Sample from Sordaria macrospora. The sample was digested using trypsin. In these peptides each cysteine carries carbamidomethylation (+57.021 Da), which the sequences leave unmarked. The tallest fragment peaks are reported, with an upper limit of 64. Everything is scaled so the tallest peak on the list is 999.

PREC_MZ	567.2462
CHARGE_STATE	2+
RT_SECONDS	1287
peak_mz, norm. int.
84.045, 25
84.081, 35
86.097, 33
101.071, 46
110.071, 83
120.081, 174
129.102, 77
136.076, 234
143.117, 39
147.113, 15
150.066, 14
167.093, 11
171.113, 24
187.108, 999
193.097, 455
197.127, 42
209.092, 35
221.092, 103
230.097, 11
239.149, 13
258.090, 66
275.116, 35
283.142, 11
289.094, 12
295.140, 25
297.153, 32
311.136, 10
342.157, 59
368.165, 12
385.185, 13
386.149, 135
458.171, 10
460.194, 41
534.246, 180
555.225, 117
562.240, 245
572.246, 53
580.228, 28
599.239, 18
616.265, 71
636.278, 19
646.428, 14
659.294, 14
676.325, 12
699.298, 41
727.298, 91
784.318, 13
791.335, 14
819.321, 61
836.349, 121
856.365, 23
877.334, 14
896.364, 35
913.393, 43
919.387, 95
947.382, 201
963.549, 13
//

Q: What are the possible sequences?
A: GYFGHPCQPA
Posterior probability: 98%
Alternative assignments: n/a

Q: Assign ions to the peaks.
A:
ion	m/z
imm. Q-NH3	84.045
imm. Q	101.071
imm. H	110.071
imm. F	120.081
imm. Y	136.076
y2	187.108
a2	193.097
b2	221.092
internal PC-CO	230.097
internal PC	258.090
internal YF-CO	283.142
internal CQ	289.094
y3-H2O	297.153
internal YF	311.136
internal FGH	342.157
b3	368.165
internal PCQ	386.149
y4-NH3	458.171
a5	534.246
y5-NH3	555.225
b5	562.240
y5	572.246
b6	659.294
b7	819.321
y8-NH3	896.364
y8	913.393
a8	919.387
b8	947.382